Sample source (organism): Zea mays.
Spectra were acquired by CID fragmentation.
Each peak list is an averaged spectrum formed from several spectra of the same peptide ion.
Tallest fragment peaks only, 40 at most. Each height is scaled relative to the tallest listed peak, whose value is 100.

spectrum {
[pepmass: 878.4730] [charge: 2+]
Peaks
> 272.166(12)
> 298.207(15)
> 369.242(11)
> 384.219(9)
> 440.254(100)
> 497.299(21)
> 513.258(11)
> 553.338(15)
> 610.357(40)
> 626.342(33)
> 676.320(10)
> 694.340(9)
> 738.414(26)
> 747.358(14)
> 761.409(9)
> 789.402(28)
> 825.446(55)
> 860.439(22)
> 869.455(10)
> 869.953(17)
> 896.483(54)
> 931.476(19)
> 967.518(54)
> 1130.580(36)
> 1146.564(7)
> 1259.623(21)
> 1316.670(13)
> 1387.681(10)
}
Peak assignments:
m/z 272.166: y2
m/z 298.207: b3
m/z 369.242: b4
m/z 384.219: int(LAAQ)
m/z 440.254: y4
m/z 497.299: b5
m/z 553.338: y5
m/z 610.357: y6
m/z 626.342: b6
m/z 694.340: y13²⁺
m/z 738.414: y7
m/z 761.409: a7
m/z 789.402: b7
m/z 825.446: y8
m/z 860.439: b8
m/z 869.455: parent-H2O²⁺
m/z 869.953: parent-NH3²⁺
m/z 896.483: y9
m/z 931.476: b9
m/z 967.518: y10
m/z 1130.580: y11
m/z 1146.564: b11
m/z 1259.623: y12
m/z 1316.670: b13
m/z 1387.681: y13
Putative IDs:
#1 LLAAQEYAASQGLPAPR (prob. 99%)
Modifications: none | Formula: C78H126N22O24 | Calculated mass: 1754.9315 Da | Protein's organism: Zea mays | Residues the ladder does not order: L1-A3, P14-A15, P16-R17